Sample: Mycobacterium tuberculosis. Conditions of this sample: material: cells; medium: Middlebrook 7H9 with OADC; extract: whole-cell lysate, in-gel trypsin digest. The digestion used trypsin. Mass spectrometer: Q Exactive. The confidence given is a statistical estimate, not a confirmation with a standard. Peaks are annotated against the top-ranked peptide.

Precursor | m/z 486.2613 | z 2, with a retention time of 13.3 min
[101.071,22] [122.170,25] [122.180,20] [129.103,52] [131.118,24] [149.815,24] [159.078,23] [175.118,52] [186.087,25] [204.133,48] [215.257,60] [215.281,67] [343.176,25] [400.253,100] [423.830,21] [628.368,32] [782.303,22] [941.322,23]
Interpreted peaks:
| m/z | ion |
|---|---|
| 101.071 | Imm-Q |
| 129.103 | y(1)-H2O |
| 159.078 | b(2) |
| 204.133 | y(2) |
| 400.253 | y(4) |
| 628.368 | y(6) |
Putative IDs:
#1 ASGQEVPVGK (prob. 0.90)
Modified residues: none
Precursor error: -0.3 ppm
Share of listed intensity explained: 42%
Bonds covered: 4 of 9
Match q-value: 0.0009
Observed mass: 970.508 Da
Order taken from the database: A1-S2, G3-Q4, E5-V6, P7-V8, G9-K10